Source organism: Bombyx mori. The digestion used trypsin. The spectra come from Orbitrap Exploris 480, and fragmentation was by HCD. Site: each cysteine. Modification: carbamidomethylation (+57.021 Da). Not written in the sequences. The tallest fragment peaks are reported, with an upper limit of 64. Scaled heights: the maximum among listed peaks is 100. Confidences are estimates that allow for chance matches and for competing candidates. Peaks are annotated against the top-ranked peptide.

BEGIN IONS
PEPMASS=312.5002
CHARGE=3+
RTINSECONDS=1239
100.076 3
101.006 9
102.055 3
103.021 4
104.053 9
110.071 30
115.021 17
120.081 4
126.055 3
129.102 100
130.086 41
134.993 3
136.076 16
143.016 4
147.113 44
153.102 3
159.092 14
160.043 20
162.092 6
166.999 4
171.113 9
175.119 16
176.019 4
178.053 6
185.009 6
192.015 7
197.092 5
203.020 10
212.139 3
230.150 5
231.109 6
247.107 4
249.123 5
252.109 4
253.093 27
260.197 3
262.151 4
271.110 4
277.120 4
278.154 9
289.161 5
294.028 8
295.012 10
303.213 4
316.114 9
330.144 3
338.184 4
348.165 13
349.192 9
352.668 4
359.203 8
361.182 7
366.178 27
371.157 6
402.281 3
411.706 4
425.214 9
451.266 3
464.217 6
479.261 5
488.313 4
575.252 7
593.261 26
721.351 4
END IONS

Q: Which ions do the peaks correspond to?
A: 102.055 Imm-E; 104.053 Imm-M; 129.102 y1-H2O; 130.086 y1-NH3; 147.113 y1; 278.154 y2; 316.114 internal EDA; 349.192 y3; 352.668 y6-NH3++; 361.182 y6++; 411.706 y7++; 464.217 y4; 575.252 y5-H2O; 593.261 y5; 721.351 y6

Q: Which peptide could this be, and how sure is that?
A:
1) LTKEDAMK (confidence 0.99)

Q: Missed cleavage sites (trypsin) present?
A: Missed cleavages: 1; C-terminal to K3.

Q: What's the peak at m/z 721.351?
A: That's y6 at m/z 721.351, in other words the last 6 residues (KEDAMK), charge 1+.

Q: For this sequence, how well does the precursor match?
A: Since the calculated m/z is 312.5004, the error works out to -0.6 ppm.

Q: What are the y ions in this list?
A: y1, y2, y3, y4, y5, y6 and y7.